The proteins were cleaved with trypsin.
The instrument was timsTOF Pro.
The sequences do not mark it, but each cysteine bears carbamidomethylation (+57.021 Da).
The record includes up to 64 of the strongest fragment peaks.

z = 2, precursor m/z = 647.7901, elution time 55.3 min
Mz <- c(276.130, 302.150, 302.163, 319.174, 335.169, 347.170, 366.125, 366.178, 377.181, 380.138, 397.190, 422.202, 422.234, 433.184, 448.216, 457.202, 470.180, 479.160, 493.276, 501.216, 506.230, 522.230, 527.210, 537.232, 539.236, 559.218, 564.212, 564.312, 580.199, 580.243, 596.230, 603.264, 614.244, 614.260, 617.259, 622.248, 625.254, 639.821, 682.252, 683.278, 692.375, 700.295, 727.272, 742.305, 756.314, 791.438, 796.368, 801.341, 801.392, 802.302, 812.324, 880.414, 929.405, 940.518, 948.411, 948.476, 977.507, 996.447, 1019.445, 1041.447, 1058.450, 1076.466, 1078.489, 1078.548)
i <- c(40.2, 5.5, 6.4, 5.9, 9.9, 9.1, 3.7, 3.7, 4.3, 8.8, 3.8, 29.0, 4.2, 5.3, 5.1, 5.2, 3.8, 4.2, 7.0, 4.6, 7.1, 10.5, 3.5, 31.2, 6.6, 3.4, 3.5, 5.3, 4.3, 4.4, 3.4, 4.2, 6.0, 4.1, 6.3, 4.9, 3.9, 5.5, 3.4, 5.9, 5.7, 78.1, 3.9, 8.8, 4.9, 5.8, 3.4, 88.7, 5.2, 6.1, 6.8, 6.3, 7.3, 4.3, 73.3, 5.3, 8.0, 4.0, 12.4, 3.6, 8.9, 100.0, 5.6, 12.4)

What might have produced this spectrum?
AFGAFTYDSMGK
Certainty: near certain

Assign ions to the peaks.
y3 +MGK at 335.169; y4 +S at 422.202; y5 +D at 537.232; y6 +Y at 700.295; y7 +T at 801.341; y8 +F at 948.411; y9 +A at 1019.445; y10 +G at 1076.466; b3 +AFG at 276.130; b4 +A at 347.170; y9-H2O²⁺ at 501.216; y10-H2O at 1058.450; y11-H2O²⁺ at 603.264; a4 at 319.174; int YDS at 366.125; int GAFT at 377.181; int FTYD at 527.210

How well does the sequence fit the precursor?
The error is -3.3 ppm relative to the theoretical m/z of 647.7923.